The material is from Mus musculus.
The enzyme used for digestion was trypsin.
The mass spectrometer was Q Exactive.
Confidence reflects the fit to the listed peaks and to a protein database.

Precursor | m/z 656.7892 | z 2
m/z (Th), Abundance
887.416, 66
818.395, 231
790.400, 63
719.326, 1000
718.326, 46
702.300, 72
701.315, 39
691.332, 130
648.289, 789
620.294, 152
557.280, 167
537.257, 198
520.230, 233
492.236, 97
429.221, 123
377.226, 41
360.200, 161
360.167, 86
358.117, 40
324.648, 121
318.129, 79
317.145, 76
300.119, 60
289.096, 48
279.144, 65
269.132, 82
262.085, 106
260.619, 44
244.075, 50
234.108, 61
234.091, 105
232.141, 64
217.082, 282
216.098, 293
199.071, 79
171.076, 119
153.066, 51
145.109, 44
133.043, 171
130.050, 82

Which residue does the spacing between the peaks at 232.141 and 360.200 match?
Difference 128.059, in line with glutamine (Q) (residue mass 128.059).

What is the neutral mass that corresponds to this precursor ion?
With 1.00728 as the proton mass, (m/z − 1.00728) × 2 = 1311.564 Da.

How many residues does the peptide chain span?
It contains 10 residues.

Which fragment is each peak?
234.108 -> y2, 232.141 -> b1, 360.200 -> b2, 520.230 -> b3, 648.289 -> b4, 719.326 -> b5, 818.395 -> b6, 216.098 -> y2-H2O, 217.082 -> y2-NH3, 317.145 -> y3-H2O, 318.129 -> y3-NH3, 701.315 -> b5-H2O, 702.300 -> b5-NH3, 492.236 -> a3, 620.294 -> a4, 691.332 -> a5, 790.400 -> a6, 234.091 -> internal C[+57.0215]T-CO, 244.075 -> internal C[+57.0215]T-H2O, 262.085 -> internal C[+57.0215]T, 289.096 -> internal QC[+57.0215], 133.043 -> Imm-C(cam), 145.109 -> whole tag

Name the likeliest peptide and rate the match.
[+144.1021]-SQC[+57.0215]QAVC[+57.0215]TNT [99%]

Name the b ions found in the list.
b1, b2, b3, b4, b5 and b6.

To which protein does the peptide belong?
Serine peptidase inhibitor, Kunitz type, 3 (Spint3, Q3UW09), residues 79 to 88.

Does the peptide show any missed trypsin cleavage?
No site was missed.

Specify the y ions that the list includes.
y2.